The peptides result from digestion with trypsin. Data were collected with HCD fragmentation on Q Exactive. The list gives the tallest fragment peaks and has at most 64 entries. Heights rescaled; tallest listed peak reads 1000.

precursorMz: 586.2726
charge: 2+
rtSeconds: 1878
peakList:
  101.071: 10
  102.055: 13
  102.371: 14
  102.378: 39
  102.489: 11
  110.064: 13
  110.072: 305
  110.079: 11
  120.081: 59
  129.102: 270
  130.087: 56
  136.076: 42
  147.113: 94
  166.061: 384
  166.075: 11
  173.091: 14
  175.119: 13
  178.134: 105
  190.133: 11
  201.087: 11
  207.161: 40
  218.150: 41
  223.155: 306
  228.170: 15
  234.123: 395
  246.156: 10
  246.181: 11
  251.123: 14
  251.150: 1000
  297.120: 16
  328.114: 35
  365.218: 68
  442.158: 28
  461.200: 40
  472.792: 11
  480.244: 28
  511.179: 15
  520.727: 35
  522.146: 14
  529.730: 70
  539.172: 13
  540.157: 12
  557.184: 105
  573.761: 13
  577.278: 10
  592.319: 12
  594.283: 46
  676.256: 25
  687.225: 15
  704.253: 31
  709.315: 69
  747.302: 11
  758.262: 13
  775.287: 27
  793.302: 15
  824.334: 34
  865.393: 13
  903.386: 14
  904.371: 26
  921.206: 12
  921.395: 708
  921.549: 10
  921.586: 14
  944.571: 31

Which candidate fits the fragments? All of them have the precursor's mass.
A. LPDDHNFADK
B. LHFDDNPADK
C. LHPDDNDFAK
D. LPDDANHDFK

Result: C, LHPDDNDFAK.

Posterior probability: 99%
Ion assignments:
251.15  b2
921.40  y8
223.16  a2
110.07  imm. H
129.10  y1-H2O
557.18  int PDDND
147.11  y1
529.73  y9²⁺
709.32  y6
365.22  y3
120.08  imm. F
130.09  y1-NH3
594.28  y5
218.15  y2
461.20  y8²⁺
328.11  int PDD
520.73  y9-H2O²⁺
824.33  y7
704.25  int PDDNDF
442.16  int PDDN
480.24  y4
904.37  y8-NH3
903.39  y8-H2O